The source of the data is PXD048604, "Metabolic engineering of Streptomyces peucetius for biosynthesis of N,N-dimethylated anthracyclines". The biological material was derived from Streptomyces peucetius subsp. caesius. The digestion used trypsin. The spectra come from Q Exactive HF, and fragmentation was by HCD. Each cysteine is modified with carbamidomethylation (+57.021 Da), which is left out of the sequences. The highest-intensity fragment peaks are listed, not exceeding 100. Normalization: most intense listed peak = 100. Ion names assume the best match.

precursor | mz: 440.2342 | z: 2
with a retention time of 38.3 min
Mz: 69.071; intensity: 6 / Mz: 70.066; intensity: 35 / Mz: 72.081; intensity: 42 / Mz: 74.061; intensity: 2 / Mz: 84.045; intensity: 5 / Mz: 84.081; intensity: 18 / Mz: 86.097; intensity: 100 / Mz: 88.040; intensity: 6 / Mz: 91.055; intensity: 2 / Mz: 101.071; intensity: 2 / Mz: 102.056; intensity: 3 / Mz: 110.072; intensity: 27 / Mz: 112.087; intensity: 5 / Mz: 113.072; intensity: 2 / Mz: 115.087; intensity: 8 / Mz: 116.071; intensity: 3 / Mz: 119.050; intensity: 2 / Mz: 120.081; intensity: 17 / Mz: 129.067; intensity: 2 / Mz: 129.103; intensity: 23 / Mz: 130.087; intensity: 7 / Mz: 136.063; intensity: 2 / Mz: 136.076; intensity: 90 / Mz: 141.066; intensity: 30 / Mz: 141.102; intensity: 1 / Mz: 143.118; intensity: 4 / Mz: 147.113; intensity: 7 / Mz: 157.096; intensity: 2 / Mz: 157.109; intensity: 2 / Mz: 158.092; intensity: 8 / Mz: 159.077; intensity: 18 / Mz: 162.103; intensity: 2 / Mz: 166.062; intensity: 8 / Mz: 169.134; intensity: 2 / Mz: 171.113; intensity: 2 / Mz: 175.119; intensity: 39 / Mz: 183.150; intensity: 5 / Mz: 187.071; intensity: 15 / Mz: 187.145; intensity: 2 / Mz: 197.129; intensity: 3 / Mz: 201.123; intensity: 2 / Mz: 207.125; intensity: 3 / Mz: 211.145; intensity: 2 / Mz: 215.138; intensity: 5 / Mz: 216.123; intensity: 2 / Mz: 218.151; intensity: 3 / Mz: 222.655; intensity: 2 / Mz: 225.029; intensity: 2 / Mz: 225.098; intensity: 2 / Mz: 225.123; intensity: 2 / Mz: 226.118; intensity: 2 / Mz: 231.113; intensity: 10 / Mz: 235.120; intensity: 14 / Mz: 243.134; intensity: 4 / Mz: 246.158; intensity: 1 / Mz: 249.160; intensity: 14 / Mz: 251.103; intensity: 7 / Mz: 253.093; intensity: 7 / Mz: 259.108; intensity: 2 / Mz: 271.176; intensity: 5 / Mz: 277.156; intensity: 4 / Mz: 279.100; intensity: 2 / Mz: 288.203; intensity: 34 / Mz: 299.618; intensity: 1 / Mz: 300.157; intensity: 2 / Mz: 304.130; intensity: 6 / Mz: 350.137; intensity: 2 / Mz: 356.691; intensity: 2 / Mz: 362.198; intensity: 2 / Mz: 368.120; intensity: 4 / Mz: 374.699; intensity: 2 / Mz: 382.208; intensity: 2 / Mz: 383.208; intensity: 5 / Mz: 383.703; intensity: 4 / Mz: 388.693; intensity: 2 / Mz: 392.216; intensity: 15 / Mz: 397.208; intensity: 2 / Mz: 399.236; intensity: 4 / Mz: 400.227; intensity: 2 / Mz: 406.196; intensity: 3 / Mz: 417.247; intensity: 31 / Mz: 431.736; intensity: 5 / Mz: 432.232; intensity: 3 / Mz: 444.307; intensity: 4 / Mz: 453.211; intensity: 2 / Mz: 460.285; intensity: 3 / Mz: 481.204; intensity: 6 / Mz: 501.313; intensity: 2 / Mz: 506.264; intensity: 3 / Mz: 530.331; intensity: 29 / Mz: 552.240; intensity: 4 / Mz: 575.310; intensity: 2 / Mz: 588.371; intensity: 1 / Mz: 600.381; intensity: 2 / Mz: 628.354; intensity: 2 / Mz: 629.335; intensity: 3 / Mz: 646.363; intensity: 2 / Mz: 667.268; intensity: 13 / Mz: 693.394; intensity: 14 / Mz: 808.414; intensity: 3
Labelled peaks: [(175.119, "y_1"), (288.203, "y_2"), (417.247, "y_3"), (530.331, "y_4"), (693.394, "y_5"), (808.414, "y_6"), (187.071, "b_2"), (350.137, "b_3"), (157.109, "y_1-H2O"), (158.092, "y_1-NH3"), (271.176, "y_2-NH3"), (399.236, "y_3-H2O"), (159.077, "a_2"), (215.138, "int(LE-CO)"), (225.123, "int(LE-H2O)"), (243.134, "int(LE)"), (249.160, "int(YL-CO)"), (251.103, "int(DY-CO)"), (277.156, "int(YL)"), (279.100, "int(DY)"), (406.196, "int(YLE)"), (84.045, "imm. E-H2O"), (86.097, "imm. L/I"), (88.040, "imm. D"), (102.056, "imm. E"), (112.087, "imm. R-NH3"), (136.076, "imm. Y")]
Possible peptides:
  ADYLELR: confident, 99%
Elemental formula: C39H62N10O13
Calculated monoisotopic mass: 878.4498 Da
Matched intensity: 51%
Backbone bonds with an ion: 6 of 6
Observed mass: 878.454 Da